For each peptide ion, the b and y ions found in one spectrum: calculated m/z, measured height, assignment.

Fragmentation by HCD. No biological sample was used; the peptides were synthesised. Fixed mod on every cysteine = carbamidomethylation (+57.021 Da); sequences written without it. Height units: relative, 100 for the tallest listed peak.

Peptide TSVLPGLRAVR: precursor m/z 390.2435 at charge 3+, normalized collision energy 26
175.119 (3%) (y1)
189.087 (13%) (b2)
274.187 (1%) (y2)
288.155 (2%) (b3)
336.219 (1%) (y6++)
345.224 (1%) (y3)
384.746 (49%) (y7++)
401.239 (1%) (b4)
441.288 (52%) (y8++)
490.822 (100%) (y9++)
534.338 (56%) (y10++)
671.431 (1%) (y6)
768.484 (2%) (y7)

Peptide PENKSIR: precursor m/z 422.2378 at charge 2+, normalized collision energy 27
175.119 (18%) (y1)
227.103 (39%) (b2)
288.203 (3%) (y2)
309.190 (13%) (y5++)
341.146 (11%) (b3)
373.711 (9%) (y6++)
375.235 (24%) (y3)
469.241 (2%) (b4)
503.330 (17%) (y4)
556.273 (3%) (b5)
617.373 (100%) (y5)
669.357 (3%) (b6)
746.416 (70%) (y6)

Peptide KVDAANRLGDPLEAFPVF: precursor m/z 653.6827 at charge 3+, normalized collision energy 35
166.086 (47%) (y1)
228.171 (3%) (b2)
243.140 (1%) (b5++)
265.155 (9%) (y2)
343.198 (4%) (b3)
362.207 (38%) (y3)
414.235 (2%) (b4)
485.272 (1%) (b5)
509.276 (3%) (y4)
520.778 (19%) (b10++)
569.304 (11%) (b11++)
599.315 (1%) (b6)
625.846 (22%) (b12++)
690.367 (61%) (b13++)
725.886 (100%) (b14++)
755.416 (2%) (b7)
799.420 (34%) (b15++)
847.947 (2%) (b16++)
868.500 (1%) (b8)
897.481 (1%) (b17++)
925.521 (1%) (b9)
1040.548 (11%) (b10)
1137.601 (1%) (b11)
1379.728 (1%) (b13)
1450.765 (1%) (b14)

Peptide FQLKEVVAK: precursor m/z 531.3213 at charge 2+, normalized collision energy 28
147.113 (100%) (y1)
218.150 (38%) (y2)
276.134 (72%) (b2)
389.218 (17%) (b3)
457.787 (15%) (y8++)
646.356 (21%) (b5)
673.424 (35%) (y6)
786.508 (90%) (y7)
844.493 (18%) (b7)
915.530 (20%) (b8)

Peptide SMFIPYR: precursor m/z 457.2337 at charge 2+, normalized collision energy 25
175.119 (4%) (y1)
219.080 (33%) (b2)
338.182 (1%) (y2)
348.197 (1%) (y5++)
366.148 (24%) (b3)
413.718 (2%) (y6++)
435.235 (64%) (y3)
479.232 (1%) (b4)
548.319 (28%) (y4)
695.388 (100%) (y5)
826.428 (1%) (y6)